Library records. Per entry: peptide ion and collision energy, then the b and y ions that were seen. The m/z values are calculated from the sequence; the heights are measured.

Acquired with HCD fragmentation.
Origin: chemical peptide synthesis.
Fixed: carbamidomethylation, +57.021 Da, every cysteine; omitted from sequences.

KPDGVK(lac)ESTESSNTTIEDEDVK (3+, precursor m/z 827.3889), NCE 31
147.113 25 y1
226.155 4 b2
246.181 15 y2
349.198 3 b6^2+
361.208 4 y3
413.719 5 b7^2+
457.235 4 b8^2+
497.272 8 b5
605.278 9 y5
615.796 2 b11^2+
697.388 5 b6
734.320 20 y6
766.857 6 b14^2+
826.430 6 b7
827.868 100 y15^2+
847.404 22 y7
913.463 2 b8
938.445 2 b17^2+
948.452 19 y8
1014.510 8 b9
1049.500 9 y9
1143.553 5 b10
1163.543 1 y10
1176.532 1 y21^2+
1230.585 2 b11
1250.575 6 y11
1317.617 4 b12
1337.607 2 y12
1431.660 2 b13

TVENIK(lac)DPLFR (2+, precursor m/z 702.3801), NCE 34
175.119 14 y1
201.123 27 b2
322.187 5 y2
330.166 4 b3
435.271 1 y3
444.209 7 b4
480.779 2 y7^2+
532.324 100 y4
557.293 5 b5
647.351 19 y5
847.467 47 y6
960.551 13 y7
1074.594 25 y8
1203.637 36 y9

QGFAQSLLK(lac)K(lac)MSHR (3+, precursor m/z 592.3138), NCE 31
156.593 4 y2^2+
175.119 100 y1
186.087 15 b2
265.629 4 y4^2+
312.178 41 y2
365.687 33 y5^2+
399.210 29 y3
465.745 7 y6^2+
522.287 3 y7^2+
530.250 34 y4
578.829 8 y8^2+
622.345 21 y9^2+
623.346 20 b10^2+
686.374 2 y10^2+
721.893 20 y11^2+
730.366 50 y5
732.367 4 b7
795.427 10 y12^2+
823.938 4 y13^2+
845.452 13 b8
930.483 35 y6
1043.567 13 y7
1045.568 15 b9
1243.683 3 y9

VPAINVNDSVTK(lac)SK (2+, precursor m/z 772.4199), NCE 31
147.113 21 y1
197.128 67 b2
234.145 48 y2
268.166 100 b3
381.250 34 b4
434.261 32 y3
495.293 44 b5
525.277 2 y9^2+
535.309 38 y4
594.361 11 b6
634.377 12 y5
638.841 3 y11^2+
699.367 1 b13^2+
708.404 1 b7
721.409 35 y6
722.886 78 y13^2+
823.431 4 b8
836.436 27 y7
910.463 3 b9
950.479 61 y8
1009.531 5 b10
1049.547 34 y9
1110.579 4 b11
1163.590 81 y10
1276.674 26 y11
1310.695 1 b12
1347.711 34 y12
1444.764 4 y13